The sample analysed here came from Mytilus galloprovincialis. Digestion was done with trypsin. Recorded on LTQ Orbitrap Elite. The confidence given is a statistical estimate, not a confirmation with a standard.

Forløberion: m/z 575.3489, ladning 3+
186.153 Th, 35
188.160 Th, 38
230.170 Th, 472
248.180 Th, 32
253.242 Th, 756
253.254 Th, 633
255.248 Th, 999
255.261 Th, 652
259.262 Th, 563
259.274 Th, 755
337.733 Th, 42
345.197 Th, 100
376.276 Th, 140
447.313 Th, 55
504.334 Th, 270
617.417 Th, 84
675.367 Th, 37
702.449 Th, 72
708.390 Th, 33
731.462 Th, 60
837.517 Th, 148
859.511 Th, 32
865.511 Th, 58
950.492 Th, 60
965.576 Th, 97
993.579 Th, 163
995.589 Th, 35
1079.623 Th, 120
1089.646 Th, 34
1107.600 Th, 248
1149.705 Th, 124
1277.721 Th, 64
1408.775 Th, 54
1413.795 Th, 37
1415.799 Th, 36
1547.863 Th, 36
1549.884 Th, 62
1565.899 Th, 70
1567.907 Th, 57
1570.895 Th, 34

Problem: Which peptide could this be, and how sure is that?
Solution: [TMT6plex]-DK[TMT6plex]YQNIGAK[TMT6plex]
Est. probability: 0.99
Other candidates: none found

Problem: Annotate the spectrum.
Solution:
230.170 → cleaved tag
504.334 → y3
993.579 → b4
837.517 → a3
376.276 → y1
345.197 → b1
965.576 → a4
617.417 → y4
702.449 → b2
1277.721 → b7
731.462 → y5
865.511 → b3
447.313 → y2
859.511 → y6

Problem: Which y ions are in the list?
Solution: y1, y2, y3, y4, y5 and y6.

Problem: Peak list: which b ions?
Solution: b1, b2, b3, b4 and b7.

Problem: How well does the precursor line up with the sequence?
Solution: Calc. m/z 575.3485, error +0.7 ppm.